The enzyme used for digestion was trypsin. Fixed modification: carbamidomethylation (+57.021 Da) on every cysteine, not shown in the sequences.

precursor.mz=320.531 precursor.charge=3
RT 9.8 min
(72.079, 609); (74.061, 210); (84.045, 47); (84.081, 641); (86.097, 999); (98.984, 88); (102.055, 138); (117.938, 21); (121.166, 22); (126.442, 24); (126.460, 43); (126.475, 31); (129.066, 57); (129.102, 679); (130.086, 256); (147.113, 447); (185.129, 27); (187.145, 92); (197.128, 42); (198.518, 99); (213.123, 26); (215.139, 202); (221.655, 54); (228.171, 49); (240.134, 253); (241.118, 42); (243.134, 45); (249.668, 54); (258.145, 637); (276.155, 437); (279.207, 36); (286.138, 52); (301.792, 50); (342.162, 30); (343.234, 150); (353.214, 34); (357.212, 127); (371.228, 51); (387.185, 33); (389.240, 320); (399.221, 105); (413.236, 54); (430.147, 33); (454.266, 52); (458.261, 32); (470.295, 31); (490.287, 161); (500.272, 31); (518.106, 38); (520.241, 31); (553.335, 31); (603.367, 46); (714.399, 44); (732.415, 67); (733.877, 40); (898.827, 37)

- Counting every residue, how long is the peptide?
  Peptide length = 8 residues.

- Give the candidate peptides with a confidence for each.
  VKELTIEK
ID confidence: 99%

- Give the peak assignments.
  72.079 -> immonium V | 74.061 -> y1^2 | 84.045 -> immonium E-H2O | 84.081 -> immonium K-NH3 | 86.097 -> immonium L/I | 102.055 -> immonium E | 129.102 -> y1-H2O | 130.086 -> y1-NH3 | 147.113 -> y1 | 187.145 -> internal LT-CO | 197.128 -> internal LT-H2O | 215.139 -> internal LT | 228.171 -> b2 | 243.134 -> internal EL | 258.145 -> y2-H2O | 276.155 -> y2 | 357.212 -> b3 | 371.228 -> y3-H2O | 389.240 -> y3 | 470.295 -> b4 | 490.287 -> y4 | 553.335 -> b5-H2O | 603.367 -> y5 | 714.399 -> y6-H2O | 732.415 -> y6

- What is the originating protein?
  CENP-V/GFA domain-containing protein (SMACR_01804, A0A8S9A3H4), residues 299 to 306.

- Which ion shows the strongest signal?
  The peak at m/z 86.097 comes from immonium L/I, that is, the immonium ion of leucine or isoleucine.

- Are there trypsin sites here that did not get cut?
  Missed cleavages: 1; C-terminal to K2.

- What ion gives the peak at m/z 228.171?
  Identity of m/z 228.171: b2 - the first 2 residues (VK), charge 1+.